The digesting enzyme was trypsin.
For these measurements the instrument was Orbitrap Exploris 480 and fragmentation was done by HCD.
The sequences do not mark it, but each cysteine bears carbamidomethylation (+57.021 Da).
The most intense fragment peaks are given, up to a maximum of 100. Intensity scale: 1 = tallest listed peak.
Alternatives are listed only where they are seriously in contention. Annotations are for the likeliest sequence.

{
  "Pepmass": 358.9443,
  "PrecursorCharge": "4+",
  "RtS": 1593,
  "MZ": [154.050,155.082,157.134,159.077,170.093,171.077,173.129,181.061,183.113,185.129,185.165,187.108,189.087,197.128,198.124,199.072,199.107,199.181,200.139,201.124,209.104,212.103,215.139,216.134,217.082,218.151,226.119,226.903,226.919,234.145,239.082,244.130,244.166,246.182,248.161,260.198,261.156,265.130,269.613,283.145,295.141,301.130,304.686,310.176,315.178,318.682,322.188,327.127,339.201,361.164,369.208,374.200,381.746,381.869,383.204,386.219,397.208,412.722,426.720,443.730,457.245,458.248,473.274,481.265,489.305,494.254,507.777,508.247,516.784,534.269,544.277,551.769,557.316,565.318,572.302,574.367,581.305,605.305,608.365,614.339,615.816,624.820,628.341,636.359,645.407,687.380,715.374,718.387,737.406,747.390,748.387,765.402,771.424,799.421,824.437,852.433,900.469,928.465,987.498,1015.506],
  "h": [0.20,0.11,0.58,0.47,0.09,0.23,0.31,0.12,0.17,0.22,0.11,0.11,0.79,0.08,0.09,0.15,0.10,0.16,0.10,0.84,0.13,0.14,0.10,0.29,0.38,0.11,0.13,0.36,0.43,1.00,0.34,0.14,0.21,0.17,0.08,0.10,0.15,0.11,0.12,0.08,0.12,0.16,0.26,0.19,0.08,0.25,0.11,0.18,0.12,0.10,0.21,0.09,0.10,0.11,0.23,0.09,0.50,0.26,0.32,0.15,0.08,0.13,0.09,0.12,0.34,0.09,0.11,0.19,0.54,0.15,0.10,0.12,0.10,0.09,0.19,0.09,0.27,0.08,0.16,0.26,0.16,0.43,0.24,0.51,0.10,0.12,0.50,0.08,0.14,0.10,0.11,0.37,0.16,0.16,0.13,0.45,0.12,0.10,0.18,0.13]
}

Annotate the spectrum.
{"234.145": "y2 +SK", "397.208": "y3 +Y", "199.107": "y3^2", "534.269": "y4 +H", "605.305": "y5 +A", "718.387": "y6 +L", "481.265": "y8^2 +SR", "516.784": "y9^2 +A", "581.305": "y10^2 +E", "624.820": "y11^2 +S", "185.129": "b2 +IA", "715.374": "b7", "216.134": "y2-18", "507.777": "y9-18^2", "572.302": "y10-18^2", "615.816": "y11-18^2", "157.134": "a2", "244.166": "a3", "687.380": "a7", "315.178": "internal-ASR", "322.188": "internal-LAH"}

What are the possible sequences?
{"IASEASRLAHYSK": 0.99}

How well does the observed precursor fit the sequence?
Calculated m/z: 358.9440; error: +0.7 ppm.